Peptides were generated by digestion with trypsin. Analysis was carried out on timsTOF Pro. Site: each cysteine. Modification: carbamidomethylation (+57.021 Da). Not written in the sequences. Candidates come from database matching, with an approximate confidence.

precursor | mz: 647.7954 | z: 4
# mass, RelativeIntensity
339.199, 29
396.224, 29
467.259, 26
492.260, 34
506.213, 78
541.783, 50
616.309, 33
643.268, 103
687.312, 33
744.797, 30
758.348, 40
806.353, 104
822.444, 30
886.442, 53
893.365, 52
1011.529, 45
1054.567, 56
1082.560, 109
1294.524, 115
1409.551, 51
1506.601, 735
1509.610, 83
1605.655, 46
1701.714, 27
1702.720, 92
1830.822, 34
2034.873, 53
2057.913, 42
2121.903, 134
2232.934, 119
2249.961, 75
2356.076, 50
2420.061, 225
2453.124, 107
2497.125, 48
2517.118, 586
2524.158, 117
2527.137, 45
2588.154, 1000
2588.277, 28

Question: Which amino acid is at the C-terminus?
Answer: Residue: arginine (R).

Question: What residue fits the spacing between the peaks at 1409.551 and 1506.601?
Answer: Subtraction gives 97.050, which matches the residue mass of proline (P) (97.053).

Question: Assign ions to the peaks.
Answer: y4 at 506.213, y5 at 643.268, y7 at 893.365, y11 at 1294.524, y12 at 1409.551, y13 at 1506.601, y14 at 1605.655, y15 at 1702.720, y16 at 1830.822, y18 at 2034.873, y19 at 2121.903, y20 at 2249.961, y22 at 2420.061, y23 at 2517.118, b4 at 339.199, b5 at 467.259, b8 at 758.348, b9 at 886.442, b11 at 1082.560, b11(2+) at 541.783, y13-H2O(2+) at 744.797, y19-CH4SO at 2057.913, y20-NH3 at 2232.934, y22-CH4SO at 2356.076, y23-CH4SO at 2453.124, b9-CH4SO at 822.444, a11 at 1054.567, precursor at 2588.154, internal PGLQ at 396.224

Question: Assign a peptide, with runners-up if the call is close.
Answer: APGLQSGM[Oxidation]KPVPDSGEQSYHGCNR
Certainty: 99%